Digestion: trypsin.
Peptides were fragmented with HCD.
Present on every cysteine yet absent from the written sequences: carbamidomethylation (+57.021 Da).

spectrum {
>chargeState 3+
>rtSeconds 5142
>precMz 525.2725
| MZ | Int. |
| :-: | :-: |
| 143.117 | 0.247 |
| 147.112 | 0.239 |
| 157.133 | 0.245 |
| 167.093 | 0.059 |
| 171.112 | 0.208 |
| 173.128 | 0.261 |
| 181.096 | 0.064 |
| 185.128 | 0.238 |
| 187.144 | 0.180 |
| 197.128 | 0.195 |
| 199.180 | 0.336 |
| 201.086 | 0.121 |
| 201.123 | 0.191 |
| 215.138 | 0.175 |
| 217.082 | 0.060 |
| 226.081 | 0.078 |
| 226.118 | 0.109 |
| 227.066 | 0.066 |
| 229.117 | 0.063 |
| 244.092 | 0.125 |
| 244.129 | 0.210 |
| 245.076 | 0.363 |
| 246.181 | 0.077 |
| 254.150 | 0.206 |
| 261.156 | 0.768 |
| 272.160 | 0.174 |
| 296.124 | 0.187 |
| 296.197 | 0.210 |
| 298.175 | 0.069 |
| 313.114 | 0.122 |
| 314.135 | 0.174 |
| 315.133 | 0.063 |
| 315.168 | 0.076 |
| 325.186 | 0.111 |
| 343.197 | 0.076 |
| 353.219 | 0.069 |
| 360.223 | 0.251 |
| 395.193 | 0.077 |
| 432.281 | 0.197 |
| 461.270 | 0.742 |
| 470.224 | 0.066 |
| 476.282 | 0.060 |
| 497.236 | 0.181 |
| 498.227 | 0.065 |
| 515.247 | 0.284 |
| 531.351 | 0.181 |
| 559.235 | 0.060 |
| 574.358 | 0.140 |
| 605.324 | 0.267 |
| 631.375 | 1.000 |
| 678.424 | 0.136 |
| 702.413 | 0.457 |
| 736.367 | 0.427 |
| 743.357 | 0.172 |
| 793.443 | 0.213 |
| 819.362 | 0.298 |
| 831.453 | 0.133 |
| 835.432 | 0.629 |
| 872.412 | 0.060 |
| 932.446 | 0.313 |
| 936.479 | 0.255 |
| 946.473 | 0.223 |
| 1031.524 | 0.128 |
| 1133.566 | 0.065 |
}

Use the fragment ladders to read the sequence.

Neutral mass 1572.796 Da (precursor m/z 525.2725, 3+).

From a start of water plus a proton (19.018), the y ions read from the C-terminal end:
y1 147.112: +128.094 = K
y2 261.156: +114.044 = N
y3 360.223: +99.067 = V
y4 461.270: +101.047 = T
y5 574.358: +113.088 = L/I
y6 631.375: +57.017 = G
y7 702.413: +71.038 = A
y8 831.453: +129.040 = E
y9 946.473: +115.020 = D
Taking the last y ion from MH+ leaves 627.33 = residues left unassigned

Here is the b series, read from the N-terminus and starting from a proton (1.007):
b2 185.128: +184.121 = possibly A + L/I (order not shown)
b ion 515.247: +330.119 = residues left unassigned
b ion 743.357: +228.110 = possibly D + L/I, or E + V, or M + P (order not shown)

The complement of y 946.473 lies 113.09 from b 515.247: L/I

The steps fix [184.121][330.119]LDEAGLTVNK, where a mass stands for residues that they leave open. I and L are not distinguished.

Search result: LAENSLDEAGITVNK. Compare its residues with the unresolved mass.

LA weighs 184.121, for the gap of 184.121.
ENS weighs 330.118, for the gap of 330.119.
Peptide mass: 1572.800 Da (calculated).

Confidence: 99%
Assigned peaks: 631.375 = y6; 261.156 = y2; 461.270 = y4; 702.413 = y7; 245.076 = internal DE; 515.247 = b5; 173.128 = internal SL-CO; 360.223 = y3; 143.117 = internal GI-CO; 157.133 = a2; 147.112 = y1; 185.128 = b2; 946.473 = y9; 244.129 = y2-NH3; 171.112 = internal GI; 254.150 = internal GIT-H2O; 197.128 = internal IT-H2O; 201.123 = internal SL; 497.236 = b5-H2O; 187.144 = internal IT-CO; 215.138 = internal IT; 272.160 = internal GIT; 743.357 = b7; 574.358 = y5; 831.453 = y8; 244.092 = internal EN; 201.086 = internal AE; 226.081 = internal EN-H2O; 343.197 = y3-NH3; 315.168 = internal NSL; 227.066 = internal DE-H2O; 229.117 = internal LD; 217.082 = internal DE-CO